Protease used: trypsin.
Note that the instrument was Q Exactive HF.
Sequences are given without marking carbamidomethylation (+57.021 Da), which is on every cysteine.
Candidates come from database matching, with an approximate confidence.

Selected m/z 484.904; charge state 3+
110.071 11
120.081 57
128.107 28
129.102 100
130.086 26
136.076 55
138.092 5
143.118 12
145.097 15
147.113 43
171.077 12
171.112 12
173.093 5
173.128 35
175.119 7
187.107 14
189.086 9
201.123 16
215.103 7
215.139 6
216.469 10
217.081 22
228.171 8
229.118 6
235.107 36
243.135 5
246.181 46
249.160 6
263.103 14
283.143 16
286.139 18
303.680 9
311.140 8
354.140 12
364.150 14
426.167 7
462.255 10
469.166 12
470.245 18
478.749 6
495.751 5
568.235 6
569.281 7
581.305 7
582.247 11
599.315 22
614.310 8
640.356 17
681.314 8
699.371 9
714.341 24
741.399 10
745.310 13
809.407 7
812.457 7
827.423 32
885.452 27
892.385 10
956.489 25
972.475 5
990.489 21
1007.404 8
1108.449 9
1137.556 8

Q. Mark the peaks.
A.
147.113	y1 +K
246.181	y2 +V
462.255	y4 +TD
599.315	y5 +H
714.341	y6 +D
827.423	y7 +L
990.489	y8 +Y
495.751	y8++
1137.556	y9 +F
569.281	y9++
201.123	b2 +VT
129.102	y1-H2O
130.086	y1-NH3
228.171	y2-H2O
581.305	y5-H2O
809.407	y7-H2O
972.475	y8-H2O
173.128	a2
187.107	internal-DV-CO
189.086	internal-TD-CO
215.103	internal-DV
217.081	internal-TD
229.118	internal-LD
235.107	internal-DF-CO
263.103	internal-DF
283.143	internal-FY-CO
311.140	internal-FY
354.140	internal-DHT
364.150	internal-TDF
426.167	internal-DFY
469.166	internal-DHTD
110.071	immonium H
120.081	immonium F
136.076	immonium Y

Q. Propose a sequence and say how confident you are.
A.
1. VTDFYLDHTDVK: 0.99
Apparently also in the isolation window: IGIDVAGSTGIGHTR (3+), giving b2 171.112, y1 175.119, y4 470.245, y6 640.356, y7 741.399, y9 885.452, y10 956.489